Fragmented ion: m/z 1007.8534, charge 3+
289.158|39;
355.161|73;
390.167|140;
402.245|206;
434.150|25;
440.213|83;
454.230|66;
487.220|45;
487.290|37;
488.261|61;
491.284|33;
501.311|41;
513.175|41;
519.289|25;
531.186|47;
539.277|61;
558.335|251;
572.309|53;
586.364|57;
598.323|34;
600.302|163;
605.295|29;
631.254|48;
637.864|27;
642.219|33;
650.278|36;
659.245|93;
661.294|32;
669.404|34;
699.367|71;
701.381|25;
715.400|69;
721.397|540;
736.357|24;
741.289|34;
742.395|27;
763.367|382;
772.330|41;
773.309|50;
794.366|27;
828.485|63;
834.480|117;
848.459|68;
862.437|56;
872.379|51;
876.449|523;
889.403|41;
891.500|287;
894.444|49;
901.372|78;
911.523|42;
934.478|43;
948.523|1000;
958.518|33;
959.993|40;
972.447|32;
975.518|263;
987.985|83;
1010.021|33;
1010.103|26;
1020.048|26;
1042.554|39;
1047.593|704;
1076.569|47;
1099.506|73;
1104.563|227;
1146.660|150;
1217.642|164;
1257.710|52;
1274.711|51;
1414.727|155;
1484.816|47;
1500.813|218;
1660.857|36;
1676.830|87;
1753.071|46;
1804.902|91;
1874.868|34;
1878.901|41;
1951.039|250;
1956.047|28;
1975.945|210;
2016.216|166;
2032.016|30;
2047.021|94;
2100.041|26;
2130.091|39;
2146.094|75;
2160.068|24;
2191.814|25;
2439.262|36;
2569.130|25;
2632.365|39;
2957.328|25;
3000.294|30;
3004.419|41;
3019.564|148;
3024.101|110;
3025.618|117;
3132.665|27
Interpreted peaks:
289.158	y_2
390.167	b_3
402.245	y_3
487.220	b_4
487.290	internal-PIYL
501.311	y_4
531.186	internal-QC(+57.02)P(+15.99)E
558.335	y_5
572.309	a_5
600.302	b_5
637.864	y_12 2+
699.367	b_6-CH4SO
715.400	internal-PIYLVE
721.397	y_6
763.367	b_6
834.480	y_7
848.459	a_7
876.449	b_7
891.500	y_8
894.444	y_16-NH3 2+
911.523	b_8-CH4SO
948.523	y_9
975.518	b_8
1047.593	y_10
1076.569	a_9
1104.563	b_9
1146.660	y_11
1217.642	b_10
1274.711	y_12
1676.830	y_15
1804.902	y_16
2047.021	y_18
2146.094	y_19
2632.365	y_23
ID: LM(+15.99)EPIYLVEIQC(+57.02)P(+15.99)EQVVGGIYGVLNR
P(correct): 50%
Precursor neutral mass: 3020.538 Da

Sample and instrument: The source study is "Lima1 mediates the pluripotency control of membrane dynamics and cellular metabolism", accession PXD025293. This one is from Mus musculus. The sample: treatment: proximity-dependent biotinylation of Lima1 interactors; extract: anti-biotin antibody enrichment of biotinylated peptides. The peptides result from digestion with trypsin. What were the spectra measured on? timsTOF Pro. Fragment m/z values are singly charged equivalents where a charge could be assigned, and as recorded otherwise.